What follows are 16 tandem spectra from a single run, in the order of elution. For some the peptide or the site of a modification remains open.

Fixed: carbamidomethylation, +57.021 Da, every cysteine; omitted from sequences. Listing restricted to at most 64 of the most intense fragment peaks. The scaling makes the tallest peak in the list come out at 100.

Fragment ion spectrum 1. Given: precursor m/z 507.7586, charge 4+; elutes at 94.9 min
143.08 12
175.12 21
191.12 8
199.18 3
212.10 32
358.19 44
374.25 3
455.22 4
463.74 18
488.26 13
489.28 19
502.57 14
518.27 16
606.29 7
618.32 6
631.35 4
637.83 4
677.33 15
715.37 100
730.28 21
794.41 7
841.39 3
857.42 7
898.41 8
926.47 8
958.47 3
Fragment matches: y1 at 175.12, y3 at 374.25, y4 at 489.28, y5 at 618.32, y6 at 715.37, y6++ at 358.19, y8 at 926.47, y8++ at 463.74, b2 at 143.08, y8-NH3++ at 455.22, int PN at 212.10
Suggested sequence: AAVSFHGTLDTPNPEDAKR via the M+2 peak 0.90

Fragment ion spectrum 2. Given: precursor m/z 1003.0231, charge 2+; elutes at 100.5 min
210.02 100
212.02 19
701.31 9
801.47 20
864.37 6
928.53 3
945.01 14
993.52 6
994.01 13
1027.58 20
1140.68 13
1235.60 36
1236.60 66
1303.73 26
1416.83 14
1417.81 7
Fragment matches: y8 at 928.53, y9 at 1027.58, y10 at 1140.68, y11 at 1303.73, y12 at 1416.83, y14++ at 801.47, y17++ at 945.01, b7 at 701.31, b8 at 864.37, parent-H2O++ at 993.52, parent-NH3++ at 994.01
Suggested sequence: DGDDGKLYIVQARPETVK via the M+1 peak 0.90

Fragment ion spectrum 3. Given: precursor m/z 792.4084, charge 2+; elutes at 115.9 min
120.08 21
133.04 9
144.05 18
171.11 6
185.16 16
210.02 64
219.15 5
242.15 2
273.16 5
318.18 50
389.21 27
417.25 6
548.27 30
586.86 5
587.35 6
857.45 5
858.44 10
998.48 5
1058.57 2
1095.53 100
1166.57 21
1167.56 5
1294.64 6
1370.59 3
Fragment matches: y10 at 998.48, y11 at 1095.53, y11++ at 548.27, y12 at 1166.57, b2 at 171.11, b3 at 318.18, b4 at 417.25, y3-H2O at 273.16, immonium F at 120.08
Suggested sequence: VAFVAPPSTYTASSGK via the M+1 peak 0.90

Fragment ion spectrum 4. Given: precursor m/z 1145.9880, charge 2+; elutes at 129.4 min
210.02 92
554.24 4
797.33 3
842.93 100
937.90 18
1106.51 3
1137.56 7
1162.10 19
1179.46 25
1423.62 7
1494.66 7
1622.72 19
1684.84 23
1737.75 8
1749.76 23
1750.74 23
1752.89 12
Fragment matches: y8 at 1106.51, y11 at 1423.62, y12 at 1494.66, y14 at 1622.72, y15 at 1737.75, y16++ at 937.90, b5 at 554.24, b8 at 797.33
Suggested sequence: MGEVHDGAATTDWMVQ(+0.98)EQER 0.45; MGEVHDGAATTDWMVQEQ(+0.98)ER 0.40
The site of the modification is ambiguous.

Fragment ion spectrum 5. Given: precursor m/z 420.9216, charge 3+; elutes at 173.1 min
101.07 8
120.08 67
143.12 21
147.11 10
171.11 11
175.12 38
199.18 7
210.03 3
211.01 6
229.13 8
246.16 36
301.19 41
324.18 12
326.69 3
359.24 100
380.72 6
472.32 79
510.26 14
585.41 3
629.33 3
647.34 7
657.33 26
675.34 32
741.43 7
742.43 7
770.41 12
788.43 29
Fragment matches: y1 at 175.12, y2 at 246.16, y3 at 359.24, y4 at 472.32, y5 at 585.41, b5 at 675.34, b6 at 788.43, y2-NH3 at 229.13, b4-H2O at 510.26, b5-H2O at 657.33, b6-H2O at 770.41, immonium F at 120.08
Suggested sequence: ELREFLLLAR via the M+1 peak 0.99

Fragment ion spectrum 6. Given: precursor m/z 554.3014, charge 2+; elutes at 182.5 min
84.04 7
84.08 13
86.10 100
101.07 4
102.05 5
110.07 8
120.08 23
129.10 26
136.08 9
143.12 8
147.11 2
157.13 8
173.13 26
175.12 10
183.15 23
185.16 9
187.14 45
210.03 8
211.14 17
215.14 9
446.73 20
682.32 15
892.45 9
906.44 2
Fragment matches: y1 at 147.11, y6 at 682.32, y8 at 892.45, y8++ at 446.73, b2 at 215.14, y1-H2O at 129.10, a2 at 187.14, int LP-CO at 183.15, int LP at 211.14, immonium E-H2O at 84.04, immonium K-NH3 at 84.08, immonium L/I at 86.10, immonium E at 102.05, immonium F at 120.08
Suggested sequence: TLPLFEAMGK via the M+1 peak 0.55

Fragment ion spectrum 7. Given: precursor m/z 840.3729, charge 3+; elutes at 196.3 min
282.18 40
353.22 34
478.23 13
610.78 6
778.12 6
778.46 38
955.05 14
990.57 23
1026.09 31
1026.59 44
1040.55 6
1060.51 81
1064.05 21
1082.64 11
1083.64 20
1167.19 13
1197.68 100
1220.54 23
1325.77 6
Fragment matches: y4 at 478.23, y9 at 1060.51, y10 at 1220.54, y10++ at 610.78
Suggested sequence: SQQFASDNYSGICPEAWVAMEK via the M+1 peak 0.60

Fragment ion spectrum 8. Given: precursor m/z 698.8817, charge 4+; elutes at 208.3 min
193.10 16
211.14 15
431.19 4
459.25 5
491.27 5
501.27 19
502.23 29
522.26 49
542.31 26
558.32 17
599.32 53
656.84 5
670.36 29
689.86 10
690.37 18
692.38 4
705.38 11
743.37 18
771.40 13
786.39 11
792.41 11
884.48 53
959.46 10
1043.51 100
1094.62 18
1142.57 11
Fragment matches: y9 at 1043.51, y9++ at 522.26, y10 at 1142.57, y12++ at 656.84, y15++ at 792.41, b6 at 670.36, b7 at 771.40, b8 at 884.48, b9++ at 491.27, b10 at 1094.62, int LP at 211.14
Suggested sequence: GRILDDTLPLLAEAGIVPTENPDKSR via the M+2 peak 0.90

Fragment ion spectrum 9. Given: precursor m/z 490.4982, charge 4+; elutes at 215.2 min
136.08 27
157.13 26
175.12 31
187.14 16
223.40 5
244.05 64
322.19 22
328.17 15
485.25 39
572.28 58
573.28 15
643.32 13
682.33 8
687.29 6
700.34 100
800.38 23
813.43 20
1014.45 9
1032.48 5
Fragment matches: y1 at 175.12, y2 at 322.19, y3 at 485.25, y4 at 572.28, y5 at 643.32, y6 at 700.34, y7 at 813.43, b6 at 687.29, b7 at 800.38, b9 at 1032.48, b10++ at 573.28, y6-H2O at 682.33, b9-H2O at 1014.45, immonium Y at 136.08
Suggested sequence: ADKQDEIMTLLGASYFR via the M+1 peak 0.99

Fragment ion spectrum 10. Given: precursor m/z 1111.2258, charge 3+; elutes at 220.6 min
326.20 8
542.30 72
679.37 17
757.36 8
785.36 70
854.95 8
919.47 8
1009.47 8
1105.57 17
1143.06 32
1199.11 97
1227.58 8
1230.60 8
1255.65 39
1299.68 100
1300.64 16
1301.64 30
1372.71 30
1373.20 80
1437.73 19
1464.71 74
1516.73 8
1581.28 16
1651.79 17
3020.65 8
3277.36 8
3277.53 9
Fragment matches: y6 at 542.30, y7 at 679.37, y10 at 1009.47, y12 at 1227.58, y17++ at 854.95, y22++ at 1143.06, y25++ at 1299.68, y26++ at 1373.20, y27++ at 1437.73, y29++ at 1516.73, y30++ at 1581.28, parent-NH3+++ at 1105.57
Suggested sequence: AVEGTEFSILN(+0.98)DAFKGPTLIAFSNEHPGAAAR 0.65

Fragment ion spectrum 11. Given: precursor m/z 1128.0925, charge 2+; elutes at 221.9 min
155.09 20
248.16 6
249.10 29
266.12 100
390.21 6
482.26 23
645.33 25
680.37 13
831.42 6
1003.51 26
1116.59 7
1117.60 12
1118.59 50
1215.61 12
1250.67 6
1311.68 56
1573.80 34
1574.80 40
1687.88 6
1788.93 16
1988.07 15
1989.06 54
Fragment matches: y2 at 248.16, y4 at 482.26, y5 at 645.33, y7 at 831.42, y9 at 1003.51, y10 at 1116.59, y14 at 1573.80, y18 at 1988.07, b2 at 266.12, b6 at 680.37, b11 at 1250.67, b2-NH3 at 249.10, parent-NH3++ at 1118.59, y10 M+1 at 1117.60, y14 M+1 at 1574.80
Suggested sequence: HQSLTLTENLLTASVYSFTK via the M+2 peak 0.85

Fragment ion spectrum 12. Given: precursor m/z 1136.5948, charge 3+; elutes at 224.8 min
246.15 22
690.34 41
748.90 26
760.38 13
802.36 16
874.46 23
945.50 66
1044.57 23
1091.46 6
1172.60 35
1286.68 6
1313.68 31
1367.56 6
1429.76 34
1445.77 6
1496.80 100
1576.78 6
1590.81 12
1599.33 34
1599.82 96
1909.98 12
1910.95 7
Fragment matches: y2 at 246.15, y6 at 690.34, y8 at 874.46, y9 at 945.50, y10 at 1044.57, y12 at 1286.68, y14 at 1496.80, y14++ at 748.90, y30++ at 1599.33, y30-NH3++ at 1590.81, b22-H2O++ at 1172.60, y30++ M+1 at 1599.82
Suggested sequence: AHPSILDSVKVTAWGSEMPLNQVAAITVEDAR via the M+2 peak 0.75; AHPSILDAVKVTAWGSEM(+15.99)PLNQVAAITVEDAR via the M+2 peak 0.10
The evidence is split between these peptides.

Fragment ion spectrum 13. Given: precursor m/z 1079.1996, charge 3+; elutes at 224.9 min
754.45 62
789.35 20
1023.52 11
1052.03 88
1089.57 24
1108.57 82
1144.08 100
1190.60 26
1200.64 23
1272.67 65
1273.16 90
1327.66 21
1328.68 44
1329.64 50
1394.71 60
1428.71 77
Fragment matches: y7 at 754.45, y10 at 1089.57, y11 at 1190.60, y12 at 1327.66, y13 at 1428.71, y19++ at 1023.52, y20++ at 1052.03, y21++ at 1108.57, y22++ at 1144.08, y23++ at 1200.64, y25++ at 1272.67
Suggested sequence: GAN(+0.98)GFDQGSLALGGAINYVTHTGYDAPALQVR via the M+1 peak 0.80; GANGFDQ(+0.98)GSLALGGAINYVTHTGYDAPALQVR via the M+1 peak 0.05

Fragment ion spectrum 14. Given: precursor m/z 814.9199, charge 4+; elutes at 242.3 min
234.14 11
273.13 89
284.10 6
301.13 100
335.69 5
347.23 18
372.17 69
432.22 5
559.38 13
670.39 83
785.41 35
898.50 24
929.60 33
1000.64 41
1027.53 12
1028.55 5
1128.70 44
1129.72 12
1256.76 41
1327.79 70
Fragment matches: y7 at 670.39, y7++ at 335.69, y8 at 785.41, y9 at 898.50, y10 at 1027.53
Suggested sequence: VSAPMDPSQRVDYLSILENLEIDPGQAVAK via the M+1 peak 0.55

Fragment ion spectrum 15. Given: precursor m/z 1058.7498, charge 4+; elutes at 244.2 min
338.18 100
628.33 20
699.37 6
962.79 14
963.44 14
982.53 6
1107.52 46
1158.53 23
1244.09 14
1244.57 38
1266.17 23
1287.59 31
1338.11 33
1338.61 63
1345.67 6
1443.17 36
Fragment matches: y2 at 338.18, y7 at 963.44, y17++ at 1107.52, y20++ at 1244.09, y21++ at 1287.59, y22++ at 1338.11, y24++ at 1443.17, b7 at 628.33, b8 at 699.37, b11-H2O at 982.53, y22++ M+1 at 1338.61
Suggested sequence: ADGSLALASTIGAGCPLTSGDTPLLTCDVWEHAYYIDYR via the M+2 peak 0.60

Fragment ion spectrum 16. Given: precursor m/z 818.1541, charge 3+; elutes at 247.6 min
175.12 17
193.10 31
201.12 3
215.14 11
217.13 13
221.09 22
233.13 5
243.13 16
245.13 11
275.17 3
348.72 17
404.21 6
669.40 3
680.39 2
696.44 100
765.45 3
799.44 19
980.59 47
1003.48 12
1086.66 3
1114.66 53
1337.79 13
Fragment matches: y1 at 175.12, y6 at 696.44, y6++ at 348.72, y9 at 980.59, y12 at 1337.79, y12++ at 669.40, b2 at 243.13, b10 at 1114.66, a2 at 215.14, int PF-CO at 217.13, int PF at 245.13
Suggested sequence: IEPRPLPPTLPFLGNLPPLLTR via the M+1 peak 0.60

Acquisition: The material is from Pseudomonas putida KT2440. Proteins were subjected to digestion with trypsin. The data come from LTQ Orbitrap XL.